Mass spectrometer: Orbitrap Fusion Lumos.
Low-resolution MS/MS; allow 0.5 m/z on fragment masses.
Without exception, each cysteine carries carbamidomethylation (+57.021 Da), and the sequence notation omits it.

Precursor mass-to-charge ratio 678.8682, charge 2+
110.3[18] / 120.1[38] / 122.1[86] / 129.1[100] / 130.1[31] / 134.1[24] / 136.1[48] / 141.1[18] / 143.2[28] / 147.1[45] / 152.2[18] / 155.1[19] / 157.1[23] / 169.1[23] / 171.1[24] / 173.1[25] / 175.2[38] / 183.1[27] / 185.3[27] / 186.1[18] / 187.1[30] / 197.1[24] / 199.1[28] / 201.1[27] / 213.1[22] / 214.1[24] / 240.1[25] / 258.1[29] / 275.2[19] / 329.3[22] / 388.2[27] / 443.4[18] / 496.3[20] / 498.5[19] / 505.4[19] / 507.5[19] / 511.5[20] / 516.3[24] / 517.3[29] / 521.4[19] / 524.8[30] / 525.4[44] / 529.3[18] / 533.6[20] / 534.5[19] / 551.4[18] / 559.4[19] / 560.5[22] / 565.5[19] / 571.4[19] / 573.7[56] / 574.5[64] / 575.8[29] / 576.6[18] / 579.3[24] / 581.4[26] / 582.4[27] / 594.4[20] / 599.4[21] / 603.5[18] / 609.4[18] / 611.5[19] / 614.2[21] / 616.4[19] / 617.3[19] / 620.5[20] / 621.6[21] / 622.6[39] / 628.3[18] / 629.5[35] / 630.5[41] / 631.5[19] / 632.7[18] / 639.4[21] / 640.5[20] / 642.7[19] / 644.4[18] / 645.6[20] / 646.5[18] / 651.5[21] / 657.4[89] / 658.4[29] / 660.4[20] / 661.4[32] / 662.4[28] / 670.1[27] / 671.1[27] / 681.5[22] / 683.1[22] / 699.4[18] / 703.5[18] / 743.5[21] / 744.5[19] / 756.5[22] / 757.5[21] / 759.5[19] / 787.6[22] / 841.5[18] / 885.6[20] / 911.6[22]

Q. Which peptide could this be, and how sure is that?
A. LPHS[+79.9663]VLLEIQK
Certainty: 0.99
Also possible: none

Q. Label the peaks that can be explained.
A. 129.1 = y1-H2O, 573.7 = y9++ or y10-H3PO4++, 147.1 = y1, 622.6 = y10++, 517.3 = y4, 670.1 = p-H2O++, 388.2 = y3, 183.1 = a2, 516.3 = b5-H3PO4, 911.6 = y8-H3PO4, 743.5 = y6, 614.2 = b5, 275.2 = y2

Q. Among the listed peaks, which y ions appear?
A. y1, y2, y3, y4, y6 and y10.

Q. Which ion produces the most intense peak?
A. m/z 129.1 corresponds to y1-H2O, i.e. the last residue (K), charge 1+ after loss of water.

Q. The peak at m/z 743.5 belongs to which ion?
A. The ion y6 gives the peak at m/z 743.5; it corresponds to the last 6 residues (LLEIQK), charge 1+.